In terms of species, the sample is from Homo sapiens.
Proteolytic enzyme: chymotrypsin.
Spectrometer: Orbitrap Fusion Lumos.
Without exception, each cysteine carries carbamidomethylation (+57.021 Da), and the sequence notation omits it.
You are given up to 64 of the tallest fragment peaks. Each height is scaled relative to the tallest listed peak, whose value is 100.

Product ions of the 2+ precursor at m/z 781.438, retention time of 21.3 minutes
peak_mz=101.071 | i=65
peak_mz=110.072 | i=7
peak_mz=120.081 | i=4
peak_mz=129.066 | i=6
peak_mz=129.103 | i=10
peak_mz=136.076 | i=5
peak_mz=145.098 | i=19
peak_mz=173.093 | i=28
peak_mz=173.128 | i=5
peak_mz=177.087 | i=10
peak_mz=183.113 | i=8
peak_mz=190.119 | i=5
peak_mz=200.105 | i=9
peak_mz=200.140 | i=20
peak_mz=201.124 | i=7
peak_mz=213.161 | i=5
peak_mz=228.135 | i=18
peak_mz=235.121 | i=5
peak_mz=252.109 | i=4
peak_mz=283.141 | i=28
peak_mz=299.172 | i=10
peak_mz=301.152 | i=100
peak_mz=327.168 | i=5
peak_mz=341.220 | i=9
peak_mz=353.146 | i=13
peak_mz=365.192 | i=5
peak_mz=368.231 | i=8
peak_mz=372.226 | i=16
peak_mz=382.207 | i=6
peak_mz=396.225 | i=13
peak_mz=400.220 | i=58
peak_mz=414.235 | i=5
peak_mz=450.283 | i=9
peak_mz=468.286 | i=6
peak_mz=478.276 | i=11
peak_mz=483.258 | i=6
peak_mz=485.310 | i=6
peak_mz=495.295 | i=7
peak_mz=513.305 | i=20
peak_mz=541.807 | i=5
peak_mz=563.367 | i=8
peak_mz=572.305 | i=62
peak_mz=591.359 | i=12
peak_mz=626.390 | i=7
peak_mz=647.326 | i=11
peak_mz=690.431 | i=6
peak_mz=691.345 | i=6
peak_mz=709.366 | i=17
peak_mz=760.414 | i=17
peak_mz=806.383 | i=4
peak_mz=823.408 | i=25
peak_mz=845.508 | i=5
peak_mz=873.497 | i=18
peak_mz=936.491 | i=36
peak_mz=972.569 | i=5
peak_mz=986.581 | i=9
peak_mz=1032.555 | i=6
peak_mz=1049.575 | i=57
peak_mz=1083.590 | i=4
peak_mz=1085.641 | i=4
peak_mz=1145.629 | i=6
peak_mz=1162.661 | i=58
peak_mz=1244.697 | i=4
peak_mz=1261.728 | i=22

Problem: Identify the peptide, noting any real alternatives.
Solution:
1. TAQVIILNHPGQISA	secure

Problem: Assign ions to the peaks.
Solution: 301.152 (b3); 101.071 (imm Q); 572.305 (y6); 400.220 (b4); 1162.661 (y11); 1049.575 (y10); 936.491 (y9); 283.141 (b3-H2O); 173.093 (b2); 823.408 (y8); 1261.728 (y12); 513.305 (b5); 200.140 (QV-CO internal); 145.098 (a2); 228.135 (QV internal); 709.366 (y7); 372.226 (a4); 396.225 (PGQI internal); 478.276 (ILNH internal); 177.087 (y2); 299.172 (AQV internal); 341.220 (QVI internal); 200.105 (AQ internal); 183.113 (IS-H2O internal); 110.072 (imm H); 626.390 (b6); 201.124 (IS internal); 495.295 (b5-H2O); 485.310 (a5); 382.207 (b4-H2O); 1032.555 (y10-NH3); 483.258 (PGQIS internal); 1145.629 (y11-NH3); 213.161 (VI internal); 365.192 (LNH internal); 972.569 (b9-H2O); 235.121 (HP internal); 173.128 (IS-CO internal); 806.383 (y8-NH3); 252.109 (NH internal); 1244.697 (y12-NH3)

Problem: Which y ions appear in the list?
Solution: y2, y6, y7, y8, y9, y10, y11 and y12.

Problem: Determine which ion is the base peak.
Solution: m/z 301.152 = b3; the first 3 residues (TAQ), charge 1+.